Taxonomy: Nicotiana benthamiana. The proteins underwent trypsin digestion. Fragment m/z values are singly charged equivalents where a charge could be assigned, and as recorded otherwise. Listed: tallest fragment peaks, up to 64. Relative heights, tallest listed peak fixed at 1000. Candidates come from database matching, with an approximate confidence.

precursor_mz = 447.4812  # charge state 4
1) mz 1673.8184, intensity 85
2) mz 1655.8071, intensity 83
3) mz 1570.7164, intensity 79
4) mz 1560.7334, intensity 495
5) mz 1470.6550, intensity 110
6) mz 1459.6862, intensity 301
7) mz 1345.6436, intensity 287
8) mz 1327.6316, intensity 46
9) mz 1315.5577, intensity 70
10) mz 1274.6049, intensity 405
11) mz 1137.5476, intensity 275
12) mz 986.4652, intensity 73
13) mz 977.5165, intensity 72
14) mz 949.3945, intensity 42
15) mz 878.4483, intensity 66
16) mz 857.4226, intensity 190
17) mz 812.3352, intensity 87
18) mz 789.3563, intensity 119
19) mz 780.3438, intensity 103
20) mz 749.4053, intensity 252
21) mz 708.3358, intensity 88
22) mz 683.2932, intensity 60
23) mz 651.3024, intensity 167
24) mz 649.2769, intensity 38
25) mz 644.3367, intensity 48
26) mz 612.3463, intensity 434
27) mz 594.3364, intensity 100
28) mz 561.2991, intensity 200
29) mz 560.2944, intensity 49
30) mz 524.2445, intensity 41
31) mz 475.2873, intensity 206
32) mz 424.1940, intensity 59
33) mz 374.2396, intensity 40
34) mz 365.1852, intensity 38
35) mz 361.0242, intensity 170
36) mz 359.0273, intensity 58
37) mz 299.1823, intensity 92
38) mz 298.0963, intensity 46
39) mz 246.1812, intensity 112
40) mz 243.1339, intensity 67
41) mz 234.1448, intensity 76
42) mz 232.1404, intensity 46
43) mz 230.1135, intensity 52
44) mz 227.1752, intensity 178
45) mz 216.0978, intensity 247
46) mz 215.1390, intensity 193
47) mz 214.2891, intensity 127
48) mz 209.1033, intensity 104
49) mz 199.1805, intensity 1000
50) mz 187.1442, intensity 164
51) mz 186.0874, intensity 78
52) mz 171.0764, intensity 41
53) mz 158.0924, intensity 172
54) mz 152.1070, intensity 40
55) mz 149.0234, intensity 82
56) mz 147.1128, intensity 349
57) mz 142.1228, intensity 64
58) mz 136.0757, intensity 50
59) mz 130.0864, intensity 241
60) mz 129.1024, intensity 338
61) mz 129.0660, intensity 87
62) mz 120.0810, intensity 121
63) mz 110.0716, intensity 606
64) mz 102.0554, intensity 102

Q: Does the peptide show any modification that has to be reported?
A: Yes, this peptide carries carbamidomethylation on C7.

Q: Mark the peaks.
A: 147.1128 (y1), 246.1812 (y2), 374.2396 (y3), 475.2873 (y4), 612.3463 (y5), 749.4053 (y6), 878.4483 (y7), 977.5165 (y8), 1137.5476 (y9), 1274.6049 (y10), 1345.6436 (y11), 1459.6862 (y12), 1560.7334 (y13), 1673.8184 (y14), 227.1752 (b2), 129.1024 (y1-H2O), 130.0864 (y1-NH3), 594.3364 (y5-H2O), 1327.6316 (y11-H2O), 1655.8071 (y14-H2O), 199.1805 (a2), 158.0924 (internal NA-CO), 186.0874 (internal NA), 187.1442 (internal LT-CO), 209.1033 (internal AH), 215.1390 (internal LT), 216.0978 (internal TN), 230.1135 (internal TQ), 298.0963 (internal HC[+57.0215]), 424.1940 (internal TNAH), 102.0554 (immonium E), 110.0716 (immonium H)

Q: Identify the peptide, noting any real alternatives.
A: LLTNAHC[+57.0215]VEHHTQVK
Probability correct: 99%
Also possible: -

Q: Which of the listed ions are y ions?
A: y1, y2, y3, y4, y5, y6, y7, y8, y9, y10, y11, y12, y13 and y14.

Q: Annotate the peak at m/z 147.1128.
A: m/z 147.1128, ion y1, the last residue (K), charge 1+.